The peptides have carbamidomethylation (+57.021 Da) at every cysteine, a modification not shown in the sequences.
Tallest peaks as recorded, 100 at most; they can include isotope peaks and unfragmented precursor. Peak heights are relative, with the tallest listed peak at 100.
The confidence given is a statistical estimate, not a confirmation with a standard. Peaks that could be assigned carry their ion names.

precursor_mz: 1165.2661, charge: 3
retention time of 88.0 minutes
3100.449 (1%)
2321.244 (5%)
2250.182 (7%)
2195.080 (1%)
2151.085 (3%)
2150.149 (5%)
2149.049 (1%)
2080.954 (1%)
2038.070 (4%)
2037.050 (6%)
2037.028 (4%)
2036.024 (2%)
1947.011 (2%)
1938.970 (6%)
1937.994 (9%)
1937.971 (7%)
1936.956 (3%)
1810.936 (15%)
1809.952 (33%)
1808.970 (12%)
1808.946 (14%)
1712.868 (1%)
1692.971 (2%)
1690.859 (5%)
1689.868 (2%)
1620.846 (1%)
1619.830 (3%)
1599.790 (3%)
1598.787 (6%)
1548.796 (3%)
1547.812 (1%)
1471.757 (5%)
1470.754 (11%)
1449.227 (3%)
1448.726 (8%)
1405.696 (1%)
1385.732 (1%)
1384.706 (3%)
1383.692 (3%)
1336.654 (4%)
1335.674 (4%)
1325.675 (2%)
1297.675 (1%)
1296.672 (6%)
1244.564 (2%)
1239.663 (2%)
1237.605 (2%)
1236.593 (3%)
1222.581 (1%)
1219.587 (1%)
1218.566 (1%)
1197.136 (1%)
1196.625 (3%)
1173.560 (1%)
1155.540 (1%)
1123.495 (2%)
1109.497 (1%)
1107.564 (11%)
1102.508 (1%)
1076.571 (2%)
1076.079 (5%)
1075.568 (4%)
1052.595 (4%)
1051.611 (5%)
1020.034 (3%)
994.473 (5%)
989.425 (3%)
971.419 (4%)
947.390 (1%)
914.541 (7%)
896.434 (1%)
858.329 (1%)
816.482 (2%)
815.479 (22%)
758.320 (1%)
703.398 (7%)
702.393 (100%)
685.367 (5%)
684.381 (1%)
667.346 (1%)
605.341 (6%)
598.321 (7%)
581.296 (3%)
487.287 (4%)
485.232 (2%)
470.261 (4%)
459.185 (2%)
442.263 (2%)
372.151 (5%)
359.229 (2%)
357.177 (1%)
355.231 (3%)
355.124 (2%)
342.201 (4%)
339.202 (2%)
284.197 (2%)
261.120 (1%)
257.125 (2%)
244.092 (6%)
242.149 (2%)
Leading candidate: unidentified
Neutral mass: 3492.776 Da

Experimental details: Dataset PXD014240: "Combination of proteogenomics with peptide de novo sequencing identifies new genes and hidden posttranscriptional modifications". Biological source: Sordaria macrospora. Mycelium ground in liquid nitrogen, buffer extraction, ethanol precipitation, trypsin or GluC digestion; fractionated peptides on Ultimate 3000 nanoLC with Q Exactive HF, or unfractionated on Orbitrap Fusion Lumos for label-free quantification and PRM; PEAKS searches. The sample: strain: R19027 (wild type); genotype: wild type; genome: PRJNA391581; material: mycelium; time: 7 days; medium: BMM liquid medium; method: trypsin digestion, pH 8. Proteolytic enzyme: trypsin.